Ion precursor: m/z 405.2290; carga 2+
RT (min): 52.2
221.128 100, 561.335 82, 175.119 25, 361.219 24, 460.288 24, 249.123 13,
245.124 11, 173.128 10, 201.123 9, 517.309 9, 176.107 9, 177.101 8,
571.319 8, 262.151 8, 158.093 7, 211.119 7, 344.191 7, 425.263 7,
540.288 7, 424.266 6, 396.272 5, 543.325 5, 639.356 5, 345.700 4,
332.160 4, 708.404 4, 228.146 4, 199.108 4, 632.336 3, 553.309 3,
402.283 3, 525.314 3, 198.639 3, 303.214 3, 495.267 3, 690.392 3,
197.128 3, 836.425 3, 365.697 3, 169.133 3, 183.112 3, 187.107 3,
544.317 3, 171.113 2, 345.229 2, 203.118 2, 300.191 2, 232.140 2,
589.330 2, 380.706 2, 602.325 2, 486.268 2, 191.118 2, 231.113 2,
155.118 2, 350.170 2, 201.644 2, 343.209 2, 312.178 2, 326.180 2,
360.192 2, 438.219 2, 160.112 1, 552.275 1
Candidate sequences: {"TFTVVSR": 0.99}
Chemical formula: C36H60N10O11 | Monoisotopic mass: 808.4443 Da | Bond coverage: 6 of 6 | Protein: Uncharacterized protein (SPO2723a, V5UYX9) | Position in protein: 183-189 | Organism: Ruegeria pomeroyi | Neutral mass: 808.443 Da | Order taken from the database: none
Peaks accounted for:
* 158.093 = y1-NH3+
* 173.128 = internal TV-CO
* 175.119 = y1+
* 183.112 = internal TV-H2O
* 187.107 = internal VS
* 201.123 = internal TV
* 221.128 = a2+
* 231.113 = b2-H2O+
* 245.124 = y2-NH3+
* 249.123 = b2+
* 262.151 = y2+
* 300.191 = internal TVV
* 332.160 = b3-H2O+
* 343.209 = y3-H2O+
* 344.191 = y3-NH3+
* 345.700 = y6-H2O++
* 350.170 = b3+
* 361.219 = y3+
* 460.288 = y4+
* 543.325 = y5-H2O+
* 561.335 = y5+
* 690.392 = y6-H2O+
* 708.404 = y6+

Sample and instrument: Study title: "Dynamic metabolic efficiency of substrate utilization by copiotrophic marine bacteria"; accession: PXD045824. Organisms in this study: Alteromonas macleodii and Ruegeria pomeroyi DSS-3. Sample details: strain: DSS-3; material: cells; medium: acetate. The sample was digested using trypsin. Mass spectrometer: Orbitrap Fusion.